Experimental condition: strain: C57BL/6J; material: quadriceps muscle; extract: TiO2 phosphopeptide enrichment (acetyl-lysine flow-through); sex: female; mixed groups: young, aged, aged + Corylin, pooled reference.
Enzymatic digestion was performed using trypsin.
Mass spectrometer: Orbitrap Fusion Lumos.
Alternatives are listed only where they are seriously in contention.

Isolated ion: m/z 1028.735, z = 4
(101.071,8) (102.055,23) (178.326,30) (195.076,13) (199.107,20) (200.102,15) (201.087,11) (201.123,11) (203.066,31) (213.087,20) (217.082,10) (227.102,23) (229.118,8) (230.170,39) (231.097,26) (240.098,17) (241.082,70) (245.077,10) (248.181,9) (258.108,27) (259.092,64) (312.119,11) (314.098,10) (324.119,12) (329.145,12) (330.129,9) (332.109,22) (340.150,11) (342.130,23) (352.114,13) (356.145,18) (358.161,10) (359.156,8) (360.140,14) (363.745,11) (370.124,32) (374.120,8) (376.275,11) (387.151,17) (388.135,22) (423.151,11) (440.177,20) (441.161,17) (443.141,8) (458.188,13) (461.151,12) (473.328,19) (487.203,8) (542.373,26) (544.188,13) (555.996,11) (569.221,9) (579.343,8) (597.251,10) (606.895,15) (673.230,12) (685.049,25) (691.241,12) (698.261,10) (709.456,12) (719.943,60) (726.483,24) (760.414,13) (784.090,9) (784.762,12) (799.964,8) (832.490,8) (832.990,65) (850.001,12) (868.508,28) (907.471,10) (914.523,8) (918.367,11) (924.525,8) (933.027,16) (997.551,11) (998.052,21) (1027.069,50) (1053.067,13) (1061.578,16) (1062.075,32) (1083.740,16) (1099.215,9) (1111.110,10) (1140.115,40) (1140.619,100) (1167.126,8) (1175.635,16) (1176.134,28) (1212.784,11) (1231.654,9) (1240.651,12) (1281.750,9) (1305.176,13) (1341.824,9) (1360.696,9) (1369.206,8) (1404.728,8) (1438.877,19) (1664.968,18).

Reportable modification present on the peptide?
Yes. Modification entry: a TMT 6/10/11-plex tag on K27 and a TMT 6/10/11-plex tag on K31.

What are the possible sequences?
SDEETEQVEEEAQEEEVQEEAPEPEEK(tmt)PRPK(tmt)
Assignment confidence: 0.99
Runners-up: none close

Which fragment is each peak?
101.071  imm(Q)
102.055  imm(E)
203.066  b2
230.170  intact tag
312.119  internal EEA-H2O
314.098  b3-H2O
329.145  internal EAQ
330.129  internal EEA
332.109  b3
340.150  internal VEE-H2O
342.130  internal EET-H2O
356.145  internal EPE
358.161  internal VEE
359.156  internal TEQ
360.140  internal EET
363.745  y4++
370.124  internal EEE-H2O
374.120  internal DEE
376.275  y1
387.151  internal QEE
388.135  internal EEE
443.141  b4-H2O
458.188  internal EEAQ
461.151  b4
473.328  y2
487.203  internal VEEE
542.373  y5++
544.188  b5-H2O
579.343  y11+++
606.895  y6++
673.230  b6-H2O
691.241  b6
709.456  y4-NH3
719.943  y8++
726.483  y4
784.090  y16+++
832.990  y10++
868.508  y11++
918.367  b8
933.027  y12++
997.551  y13++
998.052  y13++ iso1
1053.067  y14-NH3++
1061.578  y14++
1062.075  y14++ iso1
1083.740  y5
1111.110  y15++
1167.126  y16-NH3++
1175.635  y16++
1176.134  y16++ iso1
1212.784  y6
1231.654  y17-NH3++
1341.824  y7
1438.877  y8
1664.968  y10

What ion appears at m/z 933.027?
The peak at m/z 933.027 is y12++: the last 12 residues (EAPEPEEKPRPK), charge 2+.

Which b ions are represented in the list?
b2, b3, b4, b6 and b8.